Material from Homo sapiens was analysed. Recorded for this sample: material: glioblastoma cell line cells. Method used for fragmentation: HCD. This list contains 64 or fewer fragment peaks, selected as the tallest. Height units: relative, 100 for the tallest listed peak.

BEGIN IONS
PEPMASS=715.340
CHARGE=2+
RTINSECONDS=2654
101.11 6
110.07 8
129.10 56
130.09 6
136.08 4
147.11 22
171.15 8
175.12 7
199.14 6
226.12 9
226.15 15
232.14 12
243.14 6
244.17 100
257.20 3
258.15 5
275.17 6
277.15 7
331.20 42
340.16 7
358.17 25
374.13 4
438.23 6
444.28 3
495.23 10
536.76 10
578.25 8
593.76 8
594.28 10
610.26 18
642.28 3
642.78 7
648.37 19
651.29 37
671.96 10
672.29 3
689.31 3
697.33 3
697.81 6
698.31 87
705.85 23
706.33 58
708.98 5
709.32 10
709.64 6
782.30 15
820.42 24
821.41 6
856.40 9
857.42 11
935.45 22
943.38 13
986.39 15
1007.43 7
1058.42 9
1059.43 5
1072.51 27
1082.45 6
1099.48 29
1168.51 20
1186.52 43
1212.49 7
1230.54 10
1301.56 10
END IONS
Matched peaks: 147.11: y1+ | 244.17: y2+ | 331.20: y3+ | 444.28: y4+ | 648.37: y6+ | 820.42: y8+ | 935.45: y9+ | 1072.51: y10+ | 536.76: y10++ | 594.28: y11++ | 1301.56: y12+ | 651.29: y12++ | 243.14: b2+ | 358.17: b3+ | 495.23: b4+ | 610.26: b5+ | 782.30: b7+ | 986.39: b9+ | 1099.48: b10+ | 1186.52: b11+ | 593.76: b11++ | 642.28: b12++ | 129.10: y1-H2O+ | 130.09: y1-NH3+ | 226.15: y2-H2O+ | 642.78: y12-NH3++ | 226.12: b2-NH3+ | 340.16: b3-H2O+ | 1082.45: b10-NH3+ | 1168.51: b11-H2O+ | 101.11: a1+ | 706.33: parent-H2O++ | 110.07: imm(H)
First choice: KNDHDGDGFISPK (99%)
Mods: none | Molecular formula: C61H92N18O22 | Bonds covered: 10 of 12 | Protein match: Peptidyl-prolyl cis-trans isomerase FKBP7 (FKBP7, Q9Y680) | Organism: Homo sapiens | Neutral mass: 1428.665 Da | Order not fixed by the main ion series: G6-D7, G8-F9